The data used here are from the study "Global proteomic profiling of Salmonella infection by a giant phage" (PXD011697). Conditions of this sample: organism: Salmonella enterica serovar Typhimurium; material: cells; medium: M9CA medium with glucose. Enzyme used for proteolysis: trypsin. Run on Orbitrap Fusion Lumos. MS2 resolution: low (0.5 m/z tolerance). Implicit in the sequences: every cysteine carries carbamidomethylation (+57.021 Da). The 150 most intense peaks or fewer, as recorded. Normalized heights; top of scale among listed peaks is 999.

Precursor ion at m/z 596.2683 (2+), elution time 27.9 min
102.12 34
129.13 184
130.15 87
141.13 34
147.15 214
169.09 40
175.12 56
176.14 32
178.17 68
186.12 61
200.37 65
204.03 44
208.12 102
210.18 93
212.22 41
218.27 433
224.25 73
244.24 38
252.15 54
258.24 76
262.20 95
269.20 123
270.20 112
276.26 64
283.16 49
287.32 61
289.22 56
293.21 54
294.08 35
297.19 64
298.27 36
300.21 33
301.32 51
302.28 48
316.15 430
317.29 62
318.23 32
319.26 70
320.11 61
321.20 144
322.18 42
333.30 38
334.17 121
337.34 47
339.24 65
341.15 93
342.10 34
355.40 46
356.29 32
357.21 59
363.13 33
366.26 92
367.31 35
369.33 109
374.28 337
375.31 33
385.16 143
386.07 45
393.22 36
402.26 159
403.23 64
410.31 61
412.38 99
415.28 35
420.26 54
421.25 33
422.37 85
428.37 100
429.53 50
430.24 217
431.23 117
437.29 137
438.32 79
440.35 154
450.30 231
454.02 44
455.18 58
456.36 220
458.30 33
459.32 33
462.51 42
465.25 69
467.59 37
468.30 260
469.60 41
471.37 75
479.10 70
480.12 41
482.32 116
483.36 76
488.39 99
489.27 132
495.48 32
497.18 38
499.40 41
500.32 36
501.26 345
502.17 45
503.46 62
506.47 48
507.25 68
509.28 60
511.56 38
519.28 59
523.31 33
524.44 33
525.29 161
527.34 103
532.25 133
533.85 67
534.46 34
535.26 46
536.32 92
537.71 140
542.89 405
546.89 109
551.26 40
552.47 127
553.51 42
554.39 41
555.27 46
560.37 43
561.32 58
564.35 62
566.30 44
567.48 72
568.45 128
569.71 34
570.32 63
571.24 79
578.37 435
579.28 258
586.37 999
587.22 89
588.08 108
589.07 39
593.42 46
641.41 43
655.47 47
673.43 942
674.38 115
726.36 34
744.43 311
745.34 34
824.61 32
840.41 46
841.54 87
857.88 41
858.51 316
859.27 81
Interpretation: EGM[Oxidation]NASPDGVAK
ID confidence: near certain
Also possible: nothing close
Modifications: oxidation on M3
Formula: C47H78N14O20S
Mass error: -1.4 ppm
Explained intensity: 33%
Precursor neutral mass: 1190.522 Da
Stretches of unproven order: E1-M3, G9-V10
Identified fragments: 102.12 a1 | 129.13 y1-H2O | 147.15 y1 | 169.09 b2-H2O | 218.27 y2 | 316.15 b3-H2O | 334.17 b3 | 374.28 y4 | 375.31 y4 13C | 489.27 y5 | 501.26 b5-H2O | 519.28 b5 | 586.37 y6 | 673.43 y7 | 674.38 y7 13C | 744.43 y8 | 745.34 y8 13C | 858.51 y9